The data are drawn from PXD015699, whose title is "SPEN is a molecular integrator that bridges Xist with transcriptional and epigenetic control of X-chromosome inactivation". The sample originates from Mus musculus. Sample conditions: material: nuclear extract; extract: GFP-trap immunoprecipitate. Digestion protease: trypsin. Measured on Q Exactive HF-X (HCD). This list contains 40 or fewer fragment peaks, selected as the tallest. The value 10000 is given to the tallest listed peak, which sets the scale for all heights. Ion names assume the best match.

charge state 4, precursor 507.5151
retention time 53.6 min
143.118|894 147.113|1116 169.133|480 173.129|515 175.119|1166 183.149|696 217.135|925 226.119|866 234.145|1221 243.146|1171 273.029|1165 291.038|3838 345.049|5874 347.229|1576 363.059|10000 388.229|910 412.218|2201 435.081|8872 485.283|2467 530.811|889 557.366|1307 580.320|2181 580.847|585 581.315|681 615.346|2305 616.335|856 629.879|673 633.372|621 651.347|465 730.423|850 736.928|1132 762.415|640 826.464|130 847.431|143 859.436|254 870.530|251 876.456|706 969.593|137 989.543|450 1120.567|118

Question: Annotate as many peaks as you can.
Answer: 147.113 [y1] | 615.346 [y5] | 762.415 [y6] | 876.456 [y7] | 989.543 [y8] | 412.218 [b4] | 651.347 [b7] | 243.146 [y2-H2O] | 859.436 [y7-NH3]

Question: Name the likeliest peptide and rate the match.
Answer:
#1 SPQVPAAQQMLNFPEKNK	very strong
Likely co-fragmented peptide: LDKEKLPVHVVVDPILSK (4+), giving 234.145 [y2] | 347.229 [y3] | 557.366 [y5] | 870.530 [y8] | 969.593 [y9]